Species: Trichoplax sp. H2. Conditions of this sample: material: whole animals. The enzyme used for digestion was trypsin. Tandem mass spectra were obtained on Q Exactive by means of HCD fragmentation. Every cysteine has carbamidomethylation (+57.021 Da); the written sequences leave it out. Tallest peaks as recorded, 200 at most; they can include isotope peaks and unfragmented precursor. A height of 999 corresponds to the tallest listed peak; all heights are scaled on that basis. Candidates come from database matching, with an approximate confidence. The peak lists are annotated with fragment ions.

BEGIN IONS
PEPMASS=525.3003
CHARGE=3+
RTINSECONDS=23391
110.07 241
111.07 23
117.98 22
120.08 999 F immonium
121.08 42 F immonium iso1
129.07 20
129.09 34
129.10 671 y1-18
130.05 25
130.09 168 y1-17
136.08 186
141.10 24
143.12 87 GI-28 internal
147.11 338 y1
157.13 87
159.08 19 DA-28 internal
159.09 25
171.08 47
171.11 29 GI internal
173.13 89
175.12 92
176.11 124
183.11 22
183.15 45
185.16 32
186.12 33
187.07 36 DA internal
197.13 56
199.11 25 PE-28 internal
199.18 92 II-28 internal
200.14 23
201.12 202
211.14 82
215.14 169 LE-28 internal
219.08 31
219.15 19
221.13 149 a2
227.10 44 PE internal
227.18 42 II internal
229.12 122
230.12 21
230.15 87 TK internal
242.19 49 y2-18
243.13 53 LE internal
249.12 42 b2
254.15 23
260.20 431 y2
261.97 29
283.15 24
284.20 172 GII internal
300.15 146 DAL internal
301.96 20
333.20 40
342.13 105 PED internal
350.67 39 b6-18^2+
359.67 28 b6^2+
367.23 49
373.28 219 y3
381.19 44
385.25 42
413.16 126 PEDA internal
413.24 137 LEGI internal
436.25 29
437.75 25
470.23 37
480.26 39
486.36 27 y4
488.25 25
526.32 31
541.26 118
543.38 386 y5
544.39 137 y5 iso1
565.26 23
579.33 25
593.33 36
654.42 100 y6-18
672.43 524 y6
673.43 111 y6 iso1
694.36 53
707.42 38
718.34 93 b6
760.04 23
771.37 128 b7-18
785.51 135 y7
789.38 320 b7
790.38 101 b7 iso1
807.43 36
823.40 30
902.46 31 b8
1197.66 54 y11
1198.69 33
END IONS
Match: FTKPEDALEGIILK
ID confidence: firm, 99%
Mods: none | Monoisotopic mass: 1572.8763 Da | Mass error: +1.8 ppm | Intensity explained: 72% | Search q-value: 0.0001 | From protein: AAA+ ATPase domain-containing protein (TRIADDRAFT_26755, B3RZM6) | Position in protein: 305-318 | Precursor neutral mass: 1572.879 Da